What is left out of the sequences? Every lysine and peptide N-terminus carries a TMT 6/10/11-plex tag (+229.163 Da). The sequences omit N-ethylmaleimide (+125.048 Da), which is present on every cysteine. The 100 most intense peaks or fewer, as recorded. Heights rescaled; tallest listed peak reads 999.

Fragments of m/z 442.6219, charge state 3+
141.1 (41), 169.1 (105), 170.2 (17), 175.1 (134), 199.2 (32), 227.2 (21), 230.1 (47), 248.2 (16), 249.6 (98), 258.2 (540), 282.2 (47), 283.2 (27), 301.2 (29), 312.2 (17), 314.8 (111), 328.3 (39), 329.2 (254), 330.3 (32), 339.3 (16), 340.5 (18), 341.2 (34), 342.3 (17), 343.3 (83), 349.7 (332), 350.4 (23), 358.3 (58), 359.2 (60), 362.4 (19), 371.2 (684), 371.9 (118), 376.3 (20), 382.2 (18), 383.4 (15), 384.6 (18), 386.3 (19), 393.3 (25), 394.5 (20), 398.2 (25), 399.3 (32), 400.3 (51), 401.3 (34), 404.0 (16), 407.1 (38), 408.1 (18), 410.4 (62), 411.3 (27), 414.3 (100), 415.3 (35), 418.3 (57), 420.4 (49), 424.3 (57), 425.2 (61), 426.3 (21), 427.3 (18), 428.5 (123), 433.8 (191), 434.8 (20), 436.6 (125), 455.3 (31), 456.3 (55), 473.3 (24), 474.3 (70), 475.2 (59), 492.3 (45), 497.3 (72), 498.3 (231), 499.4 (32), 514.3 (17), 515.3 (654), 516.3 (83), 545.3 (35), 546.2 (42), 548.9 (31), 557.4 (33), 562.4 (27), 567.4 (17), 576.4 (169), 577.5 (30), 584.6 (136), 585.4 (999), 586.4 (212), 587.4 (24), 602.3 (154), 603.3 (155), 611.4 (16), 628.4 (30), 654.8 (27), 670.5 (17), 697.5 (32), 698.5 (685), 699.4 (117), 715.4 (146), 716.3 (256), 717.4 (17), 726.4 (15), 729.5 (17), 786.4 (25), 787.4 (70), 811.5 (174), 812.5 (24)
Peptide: ILELLPSRR
Match confidence: 99%
Mods: only the fixed ones | Share of listed intensity explained: 59% | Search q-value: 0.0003 | Precursor neutral mass: 1324.844 Da | Stretches of unproven order: S7-R8
Interpreted peaks: y1 at 175.1, y3 at 418.3, y4 at 515.3, y4++ at 258.2, y5 at 628.4, y5++ at 314.8, y6++ at 371.2, y8++ at 492.3, b1 at 343.3, b2 at 456.3, b3 at 585.4, b4 at 698.5, b4++ at 349.7, b5 at 811.5, b8++ at 576.4, a3 at 557.4, b7++ or y4-NH3 at 498.3, prec-H2O+++ at 436.6, y4 isotope at 516.3, b3 isotope at 586.4, b4 isotope at 699.4, b5 isotope at 812.5

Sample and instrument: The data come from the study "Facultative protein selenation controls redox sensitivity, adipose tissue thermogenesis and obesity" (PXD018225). Sample source (organism): Mus musculus. Proteins were proteolysed with trypsin. Setup: LTQ Orbitrap Velos, CID. Fragments were measured at unit resolution, so match them within 0.5 m/z.